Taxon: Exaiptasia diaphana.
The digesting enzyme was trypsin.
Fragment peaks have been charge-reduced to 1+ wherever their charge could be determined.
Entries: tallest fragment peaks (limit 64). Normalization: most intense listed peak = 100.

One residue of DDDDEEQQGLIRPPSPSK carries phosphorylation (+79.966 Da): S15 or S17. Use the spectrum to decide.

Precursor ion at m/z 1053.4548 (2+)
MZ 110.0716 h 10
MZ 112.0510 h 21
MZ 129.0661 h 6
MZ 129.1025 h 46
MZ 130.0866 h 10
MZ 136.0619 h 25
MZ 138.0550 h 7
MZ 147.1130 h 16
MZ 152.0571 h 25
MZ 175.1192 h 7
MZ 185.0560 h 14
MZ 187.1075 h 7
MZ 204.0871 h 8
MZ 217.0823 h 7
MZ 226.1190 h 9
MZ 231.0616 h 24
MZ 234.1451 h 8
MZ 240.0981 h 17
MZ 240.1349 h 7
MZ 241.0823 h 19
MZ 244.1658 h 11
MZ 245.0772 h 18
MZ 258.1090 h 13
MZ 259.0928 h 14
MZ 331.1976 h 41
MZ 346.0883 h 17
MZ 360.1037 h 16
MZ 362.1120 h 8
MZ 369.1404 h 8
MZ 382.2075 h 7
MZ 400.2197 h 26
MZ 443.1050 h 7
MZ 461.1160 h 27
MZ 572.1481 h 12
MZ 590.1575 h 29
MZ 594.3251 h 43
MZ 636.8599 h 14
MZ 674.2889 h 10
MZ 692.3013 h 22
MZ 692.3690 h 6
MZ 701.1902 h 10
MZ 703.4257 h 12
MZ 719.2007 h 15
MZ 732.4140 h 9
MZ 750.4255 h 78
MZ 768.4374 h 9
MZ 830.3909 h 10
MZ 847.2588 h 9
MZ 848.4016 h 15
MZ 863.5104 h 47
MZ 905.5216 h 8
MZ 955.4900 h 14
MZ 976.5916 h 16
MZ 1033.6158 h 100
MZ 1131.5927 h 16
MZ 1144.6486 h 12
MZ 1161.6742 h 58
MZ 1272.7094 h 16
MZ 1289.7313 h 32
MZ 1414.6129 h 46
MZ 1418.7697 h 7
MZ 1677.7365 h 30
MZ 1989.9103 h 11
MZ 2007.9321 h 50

It is on S15, making the peptide DDDDEEQQGLIRPPS[Phospho]PSK. The assignment to S15 agrees with y2 at 234.1451 and y3 at 331.1976, while the assignment to S17 does not.

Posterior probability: 99%
Fragment assignments: 129.10 y1-H2O; 130.09 y1-NH3; 147.11 y1; 217.08 int DE-CO; 231.06 b2; 234.15 y2; 240.10 int EQ-H2O; 241.08 int EE-H2O; 245.08 int DE; 258.11 int EQ; 259.09 int EE; 331.20 y3; 346.09 b3; 360.10 int DDE; 362.11 int PPS[Phospho]; 400.22 y4-H3PO4; 443.11 b4-H2O; 461.12 b4; 572.15 b5-H2O; 590.16 b5; 594.33 y6-H3PO4; 674.29 y6-H2O; 692.30 y6; 701.19 b6-H2O; 719.20 b6; 750.43 y7-H3PO4; 830.39 y7-H2O; 847.26 b7; 848.40 y7; 863.51 y8-H3PO4; 976.59 y9-H3PO4; 1033.62 y10-H3PO4; 1131.59 y10; 1161.67 y11-H3PO4; 1289.73 y12-H3PO4; 1414.61 b12; 1418.77 y13-H3PO4; 1677.74 b15-H3PO4